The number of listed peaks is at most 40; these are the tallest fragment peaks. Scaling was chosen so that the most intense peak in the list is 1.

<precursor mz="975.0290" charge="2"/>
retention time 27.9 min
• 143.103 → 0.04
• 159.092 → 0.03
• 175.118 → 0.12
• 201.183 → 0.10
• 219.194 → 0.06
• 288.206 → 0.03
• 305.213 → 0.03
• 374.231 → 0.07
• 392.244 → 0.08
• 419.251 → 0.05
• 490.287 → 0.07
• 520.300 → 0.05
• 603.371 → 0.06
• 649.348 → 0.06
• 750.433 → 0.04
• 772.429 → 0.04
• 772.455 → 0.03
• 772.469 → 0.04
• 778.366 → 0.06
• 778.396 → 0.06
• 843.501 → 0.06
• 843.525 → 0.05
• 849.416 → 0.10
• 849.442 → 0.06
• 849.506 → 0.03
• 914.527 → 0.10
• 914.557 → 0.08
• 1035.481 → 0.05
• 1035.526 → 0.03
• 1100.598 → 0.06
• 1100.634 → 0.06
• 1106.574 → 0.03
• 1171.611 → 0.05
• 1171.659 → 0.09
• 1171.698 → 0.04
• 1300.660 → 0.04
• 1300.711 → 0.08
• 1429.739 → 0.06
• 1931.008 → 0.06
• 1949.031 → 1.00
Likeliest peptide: (itraq8)-SQEEAWAAGGSGILLR - 0.99
Modified residues: an iTRAQ 8-plex tag on the N-terminus
Calculated monoisotopic mass: 1948.0321 Da
Error: +5.8 ppm
Matched intensity: 63%
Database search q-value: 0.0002
Order not fixed by the main ion series: G9-L14
Peak annotations: 1949.031 [precursor], 175.118 [y1], 849.416 [b5], 914.527 [y10], 1171.659 [y12], 1300.711 [y13], 392.244 [b1], 649.348 [b3], 843.501 [y9], 1429.739 [y14], 1100.634 [y11], 778.396 [b4], 520.300 [b2], 772.469 [y8], 288.206 [y2], 305.213 [cleaved tag], 159.092 [imm W]

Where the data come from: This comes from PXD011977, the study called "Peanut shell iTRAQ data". The analysed material came from Arachis hypogaea. Recorded for this sample: run type: fraction series; material: shell; extract: high-pH reversed-phase peptide fraction; itraq channels: mixed treatment conditions. Peptides were produced with trypsin as the protease. These spectra were measured on TripleTOF 5600.